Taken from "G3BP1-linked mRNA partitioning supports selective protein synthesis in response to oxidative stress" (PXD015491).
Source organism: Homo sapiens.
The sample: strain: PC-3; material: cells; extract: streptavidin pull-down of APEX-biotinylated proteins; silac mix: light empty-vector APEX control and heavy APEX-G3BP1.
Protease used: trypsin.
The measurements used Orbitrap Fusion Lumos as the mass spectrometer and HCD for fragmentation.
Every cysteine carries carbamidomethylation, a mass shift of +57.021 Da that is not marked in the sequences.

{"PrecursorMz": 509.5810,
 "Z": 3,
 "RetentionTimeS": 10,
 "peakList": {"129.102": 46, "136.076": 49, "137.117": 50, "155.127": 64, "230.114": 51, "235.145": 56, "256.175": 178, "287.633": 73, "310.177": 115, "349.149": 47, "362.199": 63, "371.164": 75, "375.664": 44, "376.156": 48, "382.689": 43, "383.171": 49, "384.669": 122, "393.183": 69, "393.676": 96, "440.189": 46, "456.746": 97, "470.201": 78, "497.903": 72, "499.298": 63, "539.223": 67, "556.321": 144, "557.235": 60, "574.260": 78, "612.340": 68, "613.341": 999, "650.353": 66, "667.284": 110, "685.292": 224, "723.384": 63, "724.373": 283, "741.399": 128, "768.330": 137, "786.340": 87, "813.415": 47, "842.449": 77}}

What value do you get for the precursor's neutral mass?
The value is 1525.721 Da, the product of (m/z − 1.00728) and 3.

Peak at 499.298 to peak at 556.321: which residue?
Difference 57.023, in line with glycine (G) (residue mass 57.021).

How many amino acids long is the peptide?
Number of residues: 16.

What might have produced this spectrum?
ASSHSSQTQGGGSVTK[+8.0142] - 99%

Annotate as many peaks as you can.
155.127: y1 +K[+8.0142]
256.175: y2 +T
499.298: y5 +GSV
556.321: y6 +G
613.341: y7 +G
741.399: y8 +Q
842.449: y9 +T
383.171: b4
470.201: b5 +S
557.235: b6 +S
685.292: b7 +Q
786.340: b8 +T
393.676: b8++
137.117: y1-H2O
723.384: y8-H2O
724.373: y8-NH3
362.199: y8-H2O++
539.223: b6-H2O
667.284: b7-H2O
768.330: b8-H2O
384.669: b8-H2O++
230.114: internal QT
440.189: internal HSSQ

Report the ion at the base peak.
m/z: 613.341 | Ion: y7 | Description: the last 7 residues (GGGSVTK), charge 1+

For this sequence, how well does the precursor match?
Using the theoretical m/z of 509.5810, one obtains an error of 0.0 ppm.

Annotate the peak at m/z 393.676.
m/z 393.676 is due to b8++, that is, the first 8 residues (ASSHSSQT), charge 2+.

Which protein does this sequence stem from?
Prelamin-A/C (LMNA, P02545), residues 402 to 417.